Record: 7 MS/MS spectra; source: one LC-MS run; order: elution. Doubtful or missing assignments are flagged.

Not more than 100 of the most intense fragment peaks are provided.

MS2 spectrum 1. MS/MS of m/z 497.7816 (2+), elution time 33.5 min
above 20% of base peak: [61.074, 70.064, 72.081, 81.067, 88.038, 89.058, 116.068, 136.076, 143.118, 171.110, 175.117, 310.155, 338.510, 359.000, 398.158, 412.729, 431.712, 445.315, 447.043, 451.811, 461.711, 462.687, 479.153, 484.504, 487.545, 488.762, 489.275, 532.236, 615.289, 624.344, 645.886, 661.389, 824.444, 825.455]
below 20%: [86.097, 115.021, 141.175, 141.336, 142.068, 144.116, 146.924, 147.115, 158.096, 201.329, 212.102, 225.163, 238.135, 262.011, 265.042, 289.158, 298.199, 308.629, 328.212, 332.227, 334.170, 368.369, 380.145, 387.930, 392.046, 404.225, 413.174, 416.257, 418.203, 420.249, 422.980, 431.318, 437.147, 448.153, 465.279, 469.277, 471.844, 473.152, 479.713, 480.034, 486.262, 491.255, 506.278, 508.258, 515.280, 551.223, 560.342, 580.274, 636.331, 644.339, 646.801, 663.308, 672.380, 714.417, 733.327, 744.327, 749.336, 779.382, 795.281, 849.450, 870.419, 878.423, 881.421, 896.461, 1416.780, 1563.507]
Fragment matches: imm. Y = 136.08, a2 = 143.12, b2 = 171.11, y4 = 445.32, y7^2+ = 412.73, prec-NH3^2+ = 489.28, y7 = 824.44, y6 = 661.39, imm. D = 88.04, b5-H2O = 532.24, imm. L/I = 86.10, y5 = 560.34, internal YTD = 380.15, y1 = 147.12, b3 = 334.17, y8^2+ = 469.28, y3 = 332.23
Matches: {"GLYTDIGKK": "near certain"}

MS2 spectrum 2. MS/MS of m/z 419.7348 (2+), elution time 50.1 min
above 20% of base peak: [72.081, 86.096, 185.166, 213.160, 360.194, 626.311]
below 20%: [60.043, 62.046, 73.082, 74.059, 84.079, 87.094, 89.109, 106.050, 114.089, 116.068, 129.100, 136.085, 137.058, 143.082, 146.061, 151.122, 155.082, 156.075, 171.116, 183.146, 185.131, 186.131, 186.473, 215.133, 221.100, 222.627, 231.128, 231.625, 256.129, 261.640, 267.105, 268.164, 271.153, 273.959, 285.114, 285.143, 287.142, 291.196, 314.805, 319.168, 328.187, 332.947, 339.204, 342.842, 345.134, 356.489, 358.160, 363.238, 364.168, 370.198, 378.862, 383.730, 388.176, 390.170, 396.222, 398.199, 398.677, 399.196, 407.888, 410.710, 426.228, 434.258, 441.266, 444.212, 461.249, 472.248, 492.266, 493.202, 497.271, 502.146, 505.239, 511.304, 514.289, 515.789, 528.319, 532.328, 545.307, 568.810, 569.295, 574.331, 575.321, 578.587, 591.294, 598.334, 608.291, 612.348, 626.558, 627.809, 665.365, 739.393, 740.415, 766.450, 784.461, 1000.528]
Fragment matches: imm. L/I = 86.10, imm. V = 72.08, y5 = 626.31, a2 = 185.17, b2 = 213.16, y5-H2O = 608.29, y6 = 739.39, y1 = 156.08, y6^2+ = 370.20, y2-H2O = 267.11, b3 = 328.19, b4 = 441.27, y2 = 285.11, y3 = 398.20
Matches: {"VLDLIEH": "near certain"}

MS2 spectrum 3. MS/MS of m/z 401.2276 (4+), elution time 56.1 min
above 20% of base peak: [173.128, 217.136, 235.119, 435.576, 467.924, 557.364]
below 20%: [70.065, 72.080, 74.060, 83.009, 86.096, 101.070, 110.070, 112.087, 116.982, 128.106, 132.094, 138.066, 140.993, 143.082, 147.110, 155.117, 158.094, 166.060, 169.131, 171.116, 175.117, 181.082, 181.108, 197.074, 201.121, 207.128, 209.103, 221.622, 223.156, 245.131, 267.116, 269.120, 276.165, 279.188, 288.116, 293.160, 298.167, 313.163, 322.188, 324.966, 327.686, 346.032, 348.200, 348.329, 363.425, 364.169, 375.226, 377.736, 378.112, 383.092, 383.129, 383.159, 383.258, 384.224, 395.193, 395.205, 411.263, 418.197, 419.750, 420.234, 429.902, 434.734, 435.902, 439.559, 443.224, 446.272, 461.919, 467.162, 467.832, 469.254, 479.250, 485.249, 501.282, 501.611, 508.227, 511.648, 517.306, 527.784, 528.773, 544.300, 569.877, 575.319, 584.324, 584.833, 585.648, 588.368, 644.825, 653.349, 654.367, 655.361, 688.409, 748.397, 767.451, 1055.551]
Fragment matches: a2 = 173.13, b2 = 201.12, imm. H = 110.07, imm. V = 72.08, imm. L/I = 86.10, y5 = 517.31, y4 = 446.27, y6^2+ = 327.69, imm. P = 70.07, y6 = 654.37, y1 = 175.12, y8^2+ = 419.75, a1 = 74.06, y7-H2O^2+ = 375.23, y2 = 276.17, y7^2+ = 384.22, imm. R-NH3 = 112.09, internal PHL = 348.20, internal AIH = 322.19, y7 = 767.45, y1-NH3 = 158.09
Matches: {"TVPHLVDAIHAAVTR as its M+2 isotope": "very likely"}

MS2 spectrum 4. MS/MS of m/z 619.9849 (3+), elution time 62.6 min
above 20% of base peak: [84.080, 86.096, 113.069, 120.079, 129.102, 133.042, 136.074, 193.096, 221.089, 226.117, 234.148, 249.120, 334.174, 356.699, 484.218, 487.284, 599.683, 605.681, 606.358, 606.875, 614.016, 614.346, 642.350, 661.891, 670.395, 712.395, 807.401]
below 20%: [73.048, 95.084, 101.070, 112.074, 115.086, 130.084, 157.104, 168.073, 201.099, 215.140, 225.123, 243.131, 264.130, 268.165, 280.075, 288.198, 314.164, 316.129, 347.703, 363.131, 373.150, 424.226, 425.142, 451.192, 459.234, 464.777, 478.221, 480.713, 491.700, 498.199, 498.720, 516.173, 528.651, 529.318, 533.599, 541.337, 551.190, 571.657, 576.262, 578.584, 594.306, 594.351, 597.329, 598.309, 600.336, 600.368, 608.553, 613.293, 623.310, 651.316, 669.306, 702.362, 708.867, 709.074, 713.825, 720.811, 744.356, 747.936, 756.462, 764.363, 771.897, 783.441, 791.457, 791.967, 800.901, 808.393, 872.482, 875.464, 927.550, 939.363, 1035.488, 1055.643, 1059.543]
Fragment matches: none made
Matches: none found

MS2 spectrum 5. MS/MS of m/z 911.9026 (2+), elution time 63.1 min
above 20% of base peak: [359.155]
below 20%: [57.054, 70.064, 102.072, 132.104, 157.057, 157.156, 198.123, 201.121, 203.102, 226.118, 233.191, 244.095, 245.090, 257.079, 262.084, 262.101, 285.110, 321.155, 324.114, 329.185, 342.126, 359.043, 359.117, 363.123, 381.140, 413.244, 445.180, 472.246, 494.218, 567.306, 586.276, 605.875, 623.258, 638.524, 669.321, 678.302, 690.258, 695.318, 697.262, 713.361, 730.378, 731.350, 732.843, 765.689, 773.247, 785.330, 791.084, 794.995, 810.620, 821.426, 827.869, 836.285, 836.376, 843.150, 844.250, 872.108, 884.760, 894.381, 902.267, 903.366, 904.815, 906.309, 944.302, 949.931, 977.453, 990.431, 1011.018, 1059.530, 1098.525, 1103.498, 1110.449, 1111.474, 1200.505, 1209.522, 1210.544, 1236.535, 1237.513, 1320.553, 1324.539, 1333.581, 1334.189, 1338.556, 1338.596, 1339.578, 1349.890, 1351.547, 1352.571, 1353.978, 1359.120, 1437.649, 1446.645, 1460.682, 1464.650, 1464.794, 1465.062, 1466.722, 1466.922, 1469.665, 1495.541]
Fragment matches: y3 = 359.16, b13 = 1464.65, imm. P = 70.06, internal PQ = 226.12, y3-NH3 = 342.13, b12 = 1351.55, y8 = 894.38, y11 = 1209.52, y2-H2O = 244.10, internal PQ-CO = 198.12, b13-H2O = 1446.65, a2 = 201.12, y10 = 1110.45, y12 = 1338.56, y4 = 472.25, y5 = 623.26, y12-H2O = 1320.55, y2 = 262.10, a3 = 329.19
Matches: {"DLQQEVTDGDVEIPQD and a sodium ion in place of a proton (+21.982 Da), position not fixed by the fragments": "very likely"}

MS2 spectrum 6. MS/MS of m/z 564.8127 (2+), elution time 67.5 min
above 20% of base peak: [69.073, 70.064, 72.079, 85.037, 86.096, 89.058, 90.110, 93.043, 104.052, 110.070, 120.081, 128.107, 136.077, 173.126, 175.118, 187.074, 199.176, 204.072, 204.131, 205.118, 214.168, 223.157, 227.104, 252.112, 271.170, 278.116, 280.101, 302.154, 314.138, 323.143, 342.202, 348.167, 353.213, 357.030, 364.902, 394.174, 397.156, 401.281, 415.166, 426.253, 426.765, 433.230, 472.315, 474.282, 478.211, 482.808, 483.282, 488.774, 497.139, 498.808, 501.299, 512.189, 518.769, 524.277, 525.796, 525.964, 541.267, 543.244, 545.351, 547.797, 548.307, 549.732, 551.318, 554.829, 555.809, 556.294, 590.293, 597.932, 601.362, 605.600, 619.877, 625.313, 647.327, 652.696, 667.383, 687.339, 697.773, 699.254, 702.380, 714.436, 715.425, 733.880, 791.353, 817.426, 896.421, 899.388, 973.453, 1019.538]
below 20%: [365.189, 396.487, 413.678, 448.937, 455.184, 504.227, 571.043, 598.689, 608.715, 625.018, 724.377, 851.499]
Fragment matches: y7^2+ = 426.25, b3 = 415.17, prec-H2O^2+ = 555.81, imm. Y = 136.08, y6 = 714.44, y5 = 601.36, y8-H2O^2+ = 474.28, imm. H = 110.07, y2-NH3 = 271.17, imm. L/I = 86.10, prec-NH3^2+ = 556.29, y4 = 472.32, y3 = 401.28, y8^2+ = 483.28, y1 = 175.12, b2 = 278.12, b3-H2O = 397.16, y7 = 851.50
Matches: {"YNHIEALLR": "near certain"}

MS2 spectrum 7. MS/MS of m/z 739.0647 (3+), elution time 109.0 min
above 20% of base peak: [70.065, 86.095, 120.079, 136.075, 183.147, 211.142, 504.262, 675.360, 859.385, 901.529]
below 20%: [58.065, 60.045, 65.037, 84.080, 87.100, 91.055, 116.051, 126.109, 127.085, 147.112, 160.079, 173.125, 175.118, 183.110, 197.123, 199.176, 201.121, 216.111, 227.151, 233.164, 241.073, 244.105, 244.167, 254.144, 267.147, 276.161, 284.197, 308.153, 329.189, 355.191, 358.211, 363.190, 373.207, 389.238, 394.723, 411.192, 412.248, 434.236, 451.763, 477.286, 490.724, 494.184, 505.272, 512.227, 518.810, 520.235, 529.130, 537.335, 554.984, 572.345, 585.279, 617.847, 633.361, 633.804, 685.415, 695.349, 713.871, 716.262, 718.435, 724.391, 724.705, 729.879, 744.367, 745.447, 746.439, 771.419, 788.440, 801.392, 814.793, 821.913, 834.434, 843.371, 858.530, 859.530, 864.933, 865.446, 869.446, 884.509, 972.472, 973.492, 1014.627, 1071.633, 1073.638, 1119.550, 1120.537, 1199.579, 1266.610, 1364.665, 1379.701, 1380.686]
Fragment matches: none made
Matches: no peptide assigned

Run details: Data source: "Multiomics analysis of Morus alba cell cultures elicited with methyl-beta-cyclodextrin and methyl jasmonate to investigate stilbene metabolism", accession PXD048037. The sample was taken from Morus alba. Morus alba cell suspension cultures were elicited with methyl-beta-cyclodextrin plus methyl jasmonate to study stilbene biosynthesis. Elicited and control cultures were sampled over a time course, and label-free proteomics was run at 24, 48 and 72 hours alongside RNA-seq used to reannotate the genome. Recorded for this sample: material: suspension culture cells; extract: total protein, phenol extraction, tryptic digest. The proteins underwent trypsin digestion. Instrument: 6550 iFunnel Q-TOF LC/MS (fragmentation by CID).